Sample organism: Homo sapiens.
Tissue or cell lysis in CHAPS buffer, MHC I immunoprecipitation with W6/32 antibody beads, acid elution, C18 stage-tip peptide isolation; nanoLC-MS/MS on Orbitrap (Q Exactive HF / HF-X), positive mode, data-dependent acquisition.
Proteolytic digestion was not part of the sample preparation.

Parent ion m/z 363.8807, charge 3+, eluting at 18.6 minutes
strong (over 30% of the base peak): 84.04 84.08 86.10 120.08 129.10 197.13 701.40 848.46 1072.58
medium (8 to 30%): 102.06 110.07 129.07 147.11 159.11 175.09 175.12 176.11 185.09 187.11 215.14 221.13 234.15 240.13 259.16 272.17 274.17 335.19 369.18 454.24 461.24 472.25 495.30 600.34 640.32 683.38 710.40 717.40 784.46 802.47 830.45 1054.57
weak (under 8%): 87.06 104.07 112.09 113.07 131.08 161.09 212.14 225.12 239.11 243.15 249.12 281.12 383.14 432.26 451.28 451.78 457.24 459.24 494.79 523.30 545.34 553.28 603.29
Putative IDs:
1) TSVEKLKER (prob. 0.90)
Formula: C46H84N14O16
Monoisotopic mass: 1088.6190 Da
Share of listed intensity explained: 18%
Bond coverage: 6 of 8
Taxon: Homo sapiens
Precursor neutral mass: 1088.620 Da
Annotated peaks: immonium E-H2O (84.04), immonium K-NH3 (84.08), immonium L/I (86.10), immonium E (102.06), immonium R-NH3 (112.09), a(2) (161.09), y(1) (175.12), y(3) (432.26), y(7)++ (451.28), y(8)++ (494.79), y(4) (545.34), y(6)-H2O (784.46), y(6) (802.47)